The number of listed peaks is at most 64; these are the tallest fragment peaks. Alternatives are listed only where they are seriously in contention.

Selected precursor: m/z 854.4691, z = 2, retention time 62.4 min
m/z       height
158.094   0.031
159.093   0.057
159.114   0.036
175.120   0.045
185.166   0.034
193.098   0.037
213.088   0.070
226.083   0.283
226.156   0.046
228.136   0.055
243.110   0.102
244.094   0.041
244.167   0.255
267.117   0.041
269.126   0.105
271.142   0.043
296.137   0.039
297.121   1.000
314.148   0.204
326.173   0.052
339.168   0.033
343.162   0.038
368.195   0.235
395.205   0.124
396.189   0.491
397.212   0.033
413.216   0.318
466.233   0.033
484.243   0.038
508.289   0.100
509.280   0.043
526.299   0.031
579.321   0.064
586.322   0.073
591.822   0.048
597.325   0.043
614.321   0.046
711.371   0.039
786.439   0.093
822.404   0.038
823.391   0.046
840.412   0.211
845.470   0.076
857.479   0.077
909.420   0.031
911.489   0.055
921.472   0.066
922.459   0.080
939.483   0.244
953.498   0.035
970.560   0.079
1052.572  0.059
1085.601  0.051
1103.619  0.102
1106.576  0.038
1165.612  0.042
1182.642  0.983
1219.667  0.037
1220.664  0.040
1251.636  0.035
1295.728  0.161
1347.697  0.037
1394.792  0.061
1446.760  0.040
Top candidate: not identified
Observed mass: 1706.924 Da

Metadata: Cleavage enzyme: trypsin. The instrument in this experiment was Orbitrap Fusion; ions were fragmented by HCD.